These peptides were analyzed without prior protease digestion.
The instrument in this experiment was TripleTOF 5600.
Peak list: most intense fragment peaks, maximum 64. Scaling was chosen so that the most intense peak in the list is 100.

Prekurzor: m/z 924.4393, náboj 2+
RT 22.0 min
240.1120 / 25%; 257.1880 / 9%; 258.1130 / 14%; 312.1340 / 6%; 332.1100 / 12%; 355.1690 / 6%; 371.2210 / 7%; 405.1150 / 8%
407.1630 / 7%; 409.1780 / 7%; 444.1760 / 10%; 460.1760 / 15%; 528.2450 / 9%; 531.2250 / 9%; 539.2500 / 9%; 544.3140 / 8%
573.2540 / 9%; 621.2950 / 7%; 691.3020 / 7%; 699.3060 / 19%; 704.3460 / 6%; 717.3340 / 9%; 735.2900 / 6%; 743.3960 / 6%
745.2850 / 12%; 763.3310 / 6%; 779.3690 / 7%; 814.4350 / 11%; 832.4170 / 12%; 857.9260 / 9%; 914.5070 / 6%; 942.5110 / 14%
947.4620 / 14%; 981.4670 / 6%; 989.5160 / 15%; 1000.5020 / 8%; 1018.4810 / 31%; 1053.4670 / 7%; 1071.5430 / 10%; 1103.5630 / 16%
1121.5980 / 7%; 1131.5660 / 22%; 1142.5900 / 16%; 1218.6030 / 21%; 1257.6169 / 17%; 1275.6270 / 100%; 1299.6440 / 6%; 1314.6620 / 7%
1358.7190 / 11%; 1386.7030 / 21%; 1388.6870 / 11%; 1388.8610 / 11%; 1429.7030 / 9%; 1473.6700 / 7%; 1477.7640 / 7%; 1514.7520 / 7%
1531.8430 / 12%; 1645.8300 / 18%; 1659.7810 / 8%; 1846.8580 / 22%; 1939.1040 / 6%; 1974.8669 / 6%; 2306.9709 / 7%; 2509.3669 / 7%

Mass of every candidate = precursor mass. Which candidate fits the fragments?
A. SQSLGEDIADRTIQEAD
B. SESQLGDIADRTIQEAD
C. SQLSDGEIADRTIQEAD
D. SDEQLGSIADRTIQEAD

SDEQLGSIADRTIQEAD, listed as D.

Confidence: firm
Ion assignments: y(12) = 1275.6270; y(9) = 1018.4810; y(10) = 1131.5660; b(13) = 1386.7030; y(11) = 1218.6030; b(7)-H2O = 699.3060; y(15) = 1645.8300; y(12)-H2O = 1257.6169; b(4) = 460.1760; EQ internal = 258.1130; y(8) = 947.4620; y(7) = 832.4170; b(3) = 332.1100; y(13) = 1388.6870; y(4)-H2O = 444.1760; b(16) 2+ = 857.9260; b(5) = 573.2540; b(14) = 1514.7520